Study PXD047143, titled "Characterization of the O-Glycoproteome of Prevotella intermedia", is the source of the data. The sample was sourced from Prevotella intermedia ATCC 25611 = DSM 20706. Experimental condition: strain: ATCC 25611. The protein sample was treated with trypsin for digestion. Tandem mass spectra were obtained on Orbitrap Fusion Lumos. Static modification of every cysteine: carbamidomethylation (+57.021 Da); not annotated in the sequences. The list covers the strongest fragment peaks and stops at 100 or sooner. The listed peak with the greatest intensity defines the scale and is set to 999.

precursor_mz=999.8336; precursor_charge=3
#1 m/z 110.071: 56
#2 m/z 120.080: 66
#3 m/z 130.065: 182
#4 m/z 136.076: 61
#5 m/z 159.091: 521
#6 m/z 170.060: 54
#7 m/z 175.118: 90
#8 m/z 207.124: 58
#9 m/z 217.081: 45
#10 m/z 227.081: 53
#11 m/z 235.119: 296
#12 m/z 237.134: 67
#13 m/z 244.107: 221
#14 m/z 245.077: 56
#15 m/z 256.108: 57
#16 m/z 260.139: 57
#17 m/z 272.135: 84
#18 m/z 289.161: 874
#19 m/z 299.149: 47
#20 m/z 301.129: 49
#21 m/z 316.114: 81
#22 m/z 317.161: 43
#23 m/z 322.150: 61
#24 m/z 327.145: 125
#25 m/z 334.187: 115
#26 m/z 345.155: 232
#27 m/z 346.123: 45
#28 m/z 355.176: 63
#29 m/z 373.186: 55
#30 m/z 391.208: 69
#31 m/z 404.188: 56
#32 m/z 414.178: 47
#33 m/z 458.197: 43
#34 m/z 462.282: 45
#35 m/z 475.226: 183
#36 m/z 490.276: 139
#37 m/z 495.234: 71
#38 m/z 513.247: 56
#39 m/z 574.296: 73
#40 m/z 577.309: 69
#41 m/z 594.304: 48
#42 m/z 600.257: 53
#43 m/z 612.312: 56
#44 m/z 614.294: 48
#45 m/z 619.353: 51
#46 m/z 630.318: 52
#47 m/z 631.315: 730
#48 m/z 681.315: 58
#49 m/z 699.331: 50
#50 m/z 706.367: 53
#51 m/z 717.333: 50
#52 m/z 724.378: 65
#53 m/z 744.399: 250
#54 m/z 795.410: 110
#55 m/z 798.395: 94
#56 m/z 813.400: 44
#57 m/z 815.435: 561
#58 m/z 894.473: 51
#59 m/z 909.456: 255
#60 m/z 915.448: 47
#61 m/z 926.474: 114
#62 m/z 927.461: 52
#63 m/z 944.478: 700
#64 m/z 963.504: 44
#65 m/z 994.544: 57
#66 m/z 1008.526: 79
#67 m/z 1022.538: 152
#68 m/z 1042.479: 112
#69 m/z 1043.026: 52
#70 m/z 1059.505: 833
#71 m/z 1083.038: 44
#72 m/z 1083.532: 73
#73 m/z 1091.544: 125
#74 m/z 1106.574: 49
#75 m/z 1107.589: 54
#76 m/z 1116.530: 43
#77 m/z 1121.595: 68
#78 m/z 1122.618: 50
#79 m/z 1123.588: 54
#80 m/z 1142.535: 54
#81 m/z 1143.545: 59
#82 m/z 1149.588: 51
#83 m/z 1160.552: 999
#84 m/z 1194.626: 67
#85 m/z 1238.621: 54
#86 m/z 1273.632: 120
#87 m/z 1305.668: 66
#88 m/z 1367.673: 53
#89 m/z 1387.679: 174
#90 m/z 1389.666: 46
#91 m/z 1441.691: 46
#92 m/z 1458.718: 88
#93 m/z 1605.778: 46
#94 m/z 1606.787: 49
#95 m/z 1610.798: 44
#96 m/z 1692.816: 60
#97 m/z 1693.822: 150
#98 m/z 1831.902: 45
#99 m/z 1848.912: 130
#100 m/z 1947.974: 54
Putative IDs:
1. WGTWSVVPHVGVSFANLTNEAIGVADDR (prob. 0.90)
2. WGTWSVVPHVGVSFANLTNEAIGVADNR with an M+1 precursor (prob. 0.05)
Mods: none
Elemental formula: C135H201N37O41
Explained intensity: 43%
Protein match: Outer membrane protein beta-barrel domain-containing protein (CTM58_00980, A0A2M8TS84)
Residues: 23-50
Order taken from the database: W1-G2, W4-V6, V7-P8, G11-V12, N19-E20, A21-D27
Ion assignments, taking the likeliest candidate:
1160.552: y_11
1059.505: y_10
159.091: immonium W
345.155: b_3
244.107: b_2
1387.679: y_13
490.276: int(PHVGV)
1848.912: y_18
327.145: b_3-H2O
1091.544: b_20^2+
1273.632: y_12
334.187: int(VPH)
1042.479: y_10-NH3
798.395: b_7-H2O
175.118: y_1
1458.718: y_14
272.135: y_2-H2O
391.208: int(PHVG)
577.309: int(PHVGVS)
120.080: immonium F
1305.668: b_12
355.176: int(WSV-H2O)
1692.816: y_16
1143.545: y_11-H2O isotope
110.071: immonium H
373.186: int(WSV)
1947.974: y_19
1142.535: y_11-H2O
600.257: b_5-H2O
1043.026: y_20^2+
1149.588: b_10
717.333: b_6
699.331: b_6-H2O
1606.787: y_15 isotope
614.294: y_6-H2O
1441.691: y_14-NH3
1605.778: y_15
1610.798: b_15
458.197: y_4-H2O
317.161: a_3